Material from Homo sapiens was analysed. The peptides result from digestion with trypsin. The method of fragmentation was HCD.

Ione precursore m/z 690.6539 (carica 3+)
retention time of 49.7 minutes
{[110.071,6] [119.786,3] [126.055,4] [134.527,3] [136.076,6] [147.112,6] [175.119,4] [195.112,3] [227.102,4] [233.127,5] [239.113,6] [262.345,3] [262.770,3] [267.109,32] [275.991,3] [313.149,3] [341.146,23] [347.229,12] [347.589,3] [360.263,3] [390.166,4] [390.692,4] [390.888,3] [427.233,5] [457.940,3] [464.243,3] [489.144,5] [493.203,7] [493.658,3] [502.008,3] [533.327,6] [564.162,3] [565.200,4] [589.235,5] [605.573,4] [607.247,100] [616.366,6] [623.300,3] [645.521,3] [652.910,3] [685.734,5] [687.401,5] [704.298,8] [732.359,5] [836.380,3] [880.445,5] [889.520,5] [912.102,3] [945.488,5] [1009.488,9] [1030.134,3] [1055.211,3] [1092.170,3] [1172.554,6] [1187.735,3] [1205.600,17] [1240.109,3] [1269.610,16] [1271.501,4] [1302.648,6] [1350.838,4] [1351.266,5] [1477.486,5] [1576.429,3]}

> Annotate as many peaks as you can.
{"147.112": "y1", "347.229": "y3", "533.327": "y5", "880.445": "y8", "1009.488": "y9", "1172.554": "y10", "1269.610": "y11", "732.359": "y13^2", "267.109": "b2", "493.203": "b4", "607.247": "b5", "704.298": "b6", "616.366": "y6-CH4SO", "687.401": "y7-CH4SO", "945.488": "y9-CH4SO", "1205.600": "y11-CH4SO", "589.235": "b5-H2O", "239.113": "a2", "195.112": "internal PP", "227.102": "internal EP", "341.146": "internal PEN", "390.166": "internal PYE", "110.071": "immonium H", "136.076": "immonium Y"}

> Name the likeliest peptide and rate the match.
HEPENPPPYEEAM(ox)SVSLK (confident)